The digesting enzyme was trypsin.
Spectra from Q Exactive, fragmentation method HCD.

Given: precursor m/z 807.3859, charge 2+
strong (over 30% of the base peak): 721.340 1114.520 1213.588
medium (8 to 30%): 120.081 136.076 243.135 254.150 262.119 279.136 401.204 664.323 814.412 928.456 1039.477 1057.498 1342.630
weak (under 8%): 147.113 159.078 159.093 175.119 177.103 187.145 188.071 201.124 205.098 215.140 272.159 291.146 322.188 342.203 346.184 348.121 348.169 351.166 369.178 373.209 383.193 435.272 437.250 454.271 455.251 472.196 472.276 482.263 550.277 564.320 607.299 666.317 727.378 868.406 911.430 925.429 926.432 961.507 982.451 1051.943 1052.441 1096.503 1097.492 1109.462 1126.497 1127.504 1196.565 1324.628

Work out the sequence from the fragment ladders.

Neutral mass 1612.757 Da (precursor m/z 807.3859, 2+).

y series read C-terminus first; origin at water plus a proton (19.018):
y1 175.119: +156.101 = R
y2 322.188: +147.069 = F
y3 435.272: +113.084 = L/I
y4 564.320: +129.048 = E
y5 727.378: +163.058 = Y
y6 814.412: +87.034 = S
y7 928.456: +114.044 = N
y8 1057.498: +129.042 = E
y9 1114.520: +57.022 = G
y10 1213.588: +99.068 = V
y11 1342.630: +129.042 = E
Gap between the last y ion and the whole peptide (MH+): 271.13 = a gap (could be D + R, in either order)

b series read N-terminus first; origin at a proton (1.007):
b2 159.078: +158.071 = a gap (could be A + S, or G + T, in either order)
b3 272.159: +113.081 = L/I
b4 401.204: +129.045 = E

Putting the steps together: [158.071]LEVGENSYELFR. This is not a full sequence. Leu and Ile weigh the same, so both are written L.

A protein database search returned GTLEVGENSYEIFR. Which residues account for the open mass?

158.071: GT, 158.069 by calculation
Calculated mass 1612.773 Da; observed 1612.757 Da.

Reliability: 0.90
Peak labels: y1 at 175.12, y2 at 322.19, y3 at 435.27, y4 at 564.32, y5 at 727.38, y6 at 814.41, y7 at 928.46, y8 at 1057.50, y9 at 1114.52, y10 at 1213.59, y10++ at 607.30, y11 at 1342.63, b2 at 159.08, b3 at 272.16, b4 at 401.20, y7-NH3 at 911.43, y9-H2O at 1096.50, y9-NH3 at 1097.49, y10-NH3 at 1196.57, y11-H2O at 1324.63, b3-H2O at 254.15, b4-H2O at 383.19, b5-H2O at 482.26, a4 at 373.21, internal TL-CO at 187.15, internal TL at 215.14, internal LE at 243.14, internal LEV at 342.20, F immonium at 120.08, Y immonium at 136.08